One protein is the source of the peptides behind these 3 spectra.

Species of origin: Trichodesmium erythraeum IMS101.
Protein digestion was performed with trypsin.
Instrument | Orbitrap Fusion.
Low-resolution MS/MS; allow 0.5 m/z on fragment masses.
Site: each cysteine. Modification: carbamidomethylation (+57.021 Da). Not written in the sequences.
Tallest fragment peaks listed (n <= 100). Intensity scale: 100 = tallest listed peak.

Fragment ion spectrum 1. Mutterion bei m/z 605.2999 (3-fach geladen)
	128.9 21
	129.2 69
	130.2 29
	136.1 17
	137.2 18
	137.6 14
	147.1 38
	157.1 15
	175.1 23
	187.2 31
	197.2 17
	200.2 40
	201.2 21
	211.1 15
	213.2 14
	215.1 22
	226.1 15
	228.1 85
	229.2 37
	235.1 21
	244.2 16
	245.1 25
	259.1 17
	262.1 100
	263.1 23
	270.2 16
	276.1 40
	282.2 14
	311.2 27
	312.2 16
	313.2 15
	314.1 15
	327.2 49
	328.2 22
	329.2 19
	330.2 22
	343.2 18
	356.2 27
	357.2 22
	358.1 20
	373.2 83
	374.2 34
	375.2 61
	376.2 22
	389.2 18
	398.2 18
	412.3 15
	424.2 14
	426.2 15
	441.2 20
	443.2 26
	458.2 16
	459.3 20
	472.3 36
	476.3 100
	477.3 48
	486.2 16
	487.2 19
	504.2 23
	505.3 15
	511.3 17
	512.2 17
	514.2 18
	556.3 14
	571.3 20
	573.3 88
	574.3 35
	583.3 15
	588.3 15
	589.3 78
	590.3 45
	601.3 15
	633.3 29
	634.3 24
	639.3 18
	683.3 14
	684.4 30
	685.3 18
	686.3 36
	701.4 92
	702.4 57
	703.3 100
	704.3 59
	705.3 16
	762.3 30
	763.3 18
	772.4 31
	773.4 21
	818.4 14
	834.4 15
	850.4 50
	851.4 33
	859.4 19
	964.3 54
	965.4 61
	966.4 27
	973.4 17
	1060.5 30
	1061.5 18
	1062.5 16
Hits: {"FKLDEESDFNLTLDK": 0.99}
What each peak is: y6 = 703.3, y4 = 476.3, y2 = 262.1, y5 = 589.3, y3 = 375.2, y8 = 965.4, y6 iso1 = 704.3, b8 = 964.3, y7 = 850.4, b2 = 276.1, y1 = 147.1, y7 iso1 = 851.4, b6 = 762.3, b5 = 633.3, y8 iso1 = 966.4, y2-17 = 245.1, b4 = 504.2, y3 iso1 = 376.2, y5-18 = 571.3, b4-17 = 487.2, b3 = 389.2, b6 iso1 = 763.3, b2-17 = 259.1, y4-18 = 458.2, b4-18 = 486.2, b14(2+) or y14(2+) = 834.4, y7(2+) = 426.2, b9(2+) or y14(3+) = 556.3

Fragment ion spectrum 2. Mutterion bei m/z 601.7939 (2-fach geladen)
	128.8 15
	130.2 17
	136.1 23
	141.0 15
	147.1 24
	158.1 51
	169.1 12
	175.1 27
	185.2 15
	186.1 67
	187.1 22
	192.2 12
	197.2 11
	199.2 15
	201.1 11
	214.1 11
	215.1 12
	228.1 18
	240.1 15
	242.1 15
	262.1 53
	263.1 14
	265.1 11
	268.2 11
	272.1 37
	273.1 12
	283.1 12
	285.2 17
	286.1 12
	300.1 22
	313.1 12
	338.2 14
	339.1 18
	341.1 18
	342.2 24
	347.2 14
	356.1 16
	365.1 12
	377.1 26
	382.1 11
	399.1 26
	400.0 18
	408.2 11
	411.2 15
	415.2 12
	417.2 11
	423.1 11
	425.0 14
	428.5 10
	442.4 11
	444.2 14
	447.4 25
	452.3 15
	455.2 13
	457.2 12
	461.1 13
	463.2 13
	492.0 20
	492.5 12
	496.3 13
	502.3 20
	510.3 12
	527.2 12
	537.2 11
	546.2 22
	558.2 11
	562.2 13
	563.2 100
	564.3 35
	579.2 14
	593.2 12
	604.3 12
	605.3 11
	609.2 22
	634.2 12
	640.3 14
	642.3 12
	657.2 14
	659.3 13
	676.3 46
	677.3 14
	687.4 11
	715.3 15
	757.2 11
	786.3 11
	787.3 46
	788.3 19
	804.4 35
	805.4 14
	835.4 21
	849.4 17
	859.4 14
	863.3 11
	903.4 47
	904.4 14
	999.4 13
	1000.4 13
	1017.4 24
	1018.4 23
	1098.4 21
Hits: {"NANVQIWDDK": 0.99}
What each peak is: y4 = 563.2, b2 = 186.1, y2 = 262.1, a2 = 158.1, y7 = 903.4, y5 = 676.3, y6-17 = 787.3, a3 = 272.1, y4 iso1 = 564.3, y6 = 804.4, b4 = 399.1, y3 = 377.1, y8 = 1017.4, y1 = 147.1, b3 = 300.1, y4-17 = 546.2, y6-17 iso1 = 788.3, y7(2+) = 452.3, y5 iso1 = 677.3, b6 = 640.3, y6 iso1 = 805.4, y7 iso1 = 904.4, y8-18 = 999.4, y5-17 = 659.3, b2-17 = 169.1, b3-17 = 283.1, b5 = 527.2, y6-18 = 786.3, b4-17 = 382.1

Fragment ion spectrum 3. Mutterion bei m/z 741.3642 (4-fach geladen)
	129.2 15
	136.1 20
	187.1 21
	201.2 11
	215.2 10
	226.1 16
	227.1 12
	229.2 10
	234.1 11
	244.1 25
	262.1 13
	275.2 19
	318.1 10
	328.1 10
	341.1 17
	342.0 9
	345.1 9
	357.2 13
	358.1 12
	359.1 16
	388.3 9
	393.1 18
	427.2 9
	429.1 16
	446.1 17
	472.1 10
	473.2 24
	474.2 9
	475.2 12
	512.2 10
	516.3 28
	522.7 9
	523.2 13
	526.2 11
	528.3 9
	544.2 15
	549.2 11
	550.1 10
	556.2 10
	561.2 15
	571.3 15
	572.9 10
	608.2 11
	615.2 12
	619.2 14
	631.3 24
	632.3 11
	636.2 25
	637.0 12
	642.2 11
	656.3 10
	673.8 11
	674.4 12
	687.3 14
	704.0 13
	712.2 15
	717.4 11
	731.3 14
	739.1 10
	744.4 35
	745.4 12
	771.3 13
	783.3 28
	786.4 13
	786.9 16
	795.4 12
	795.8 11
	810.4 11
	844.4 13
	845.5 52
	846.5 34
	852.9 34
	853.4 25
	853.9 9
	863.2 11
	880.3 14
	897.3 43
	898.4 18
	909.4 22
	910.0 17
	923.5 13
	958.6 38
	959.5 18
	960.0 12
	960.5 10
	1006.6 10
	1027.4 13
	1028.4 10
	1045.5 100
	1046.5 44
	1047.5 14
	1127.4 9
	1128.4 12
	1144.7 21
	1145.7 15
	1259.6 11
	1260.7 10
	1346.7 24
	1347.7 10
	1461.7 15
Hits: {"DKNDYFNFTLDQDSDVSLTLDQLKK": 0.98}
What each peak is: y9 = 1045.5, y7 = 845.5, y9 iso1 = 1046.5, b7 = 897.3, y8 = 958.6, y6 = 744.4, y15(2+) = 852.9, y7 iso1 = 846.5, y4 = 516.3, b6 = 783.3, b5 = 636.2, b2 = 244.1, y5 = 631.3, b4 = 473.2, y12 = 1346.7, y16(2+) = 909.4, y10 = 1144.7, immonium Y = 136.1, y2 = 275.2, b7 iso1 = 898.4, y13 = 1461.7, y10 iso1 = 1145.7, b11(2+) = 687.3, b7-17 = 880.3, y13(2+) = 731.3, b5 iso1 = 637.0, y12(2+) = 674.4, b9-17 = 1128.4, y14(2+) = 795.4, y6 iso1 = 745.4, y11 = 1259.6, y5 iso1 = 632.3, a5 = 608.2, y12 iso1 = 1347.7, y11 iso1 = 1260.7, b4 iso1 = 474.2, b9-18 = 1127.4, b8(2+) = 522.7, y3 = 388.3

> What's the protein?
Peptidase-like (Tery_1892, Q114C6).

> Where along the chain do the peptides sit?
FKLDEESDFNLTLDK (42-56), DKNDYFNFTLDQDSDVSLTLDQLKK (152-176), NANVQIWDDK (177-186).

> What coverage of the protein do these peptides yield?
Sequence coverage is 6% (50 of 863 residues).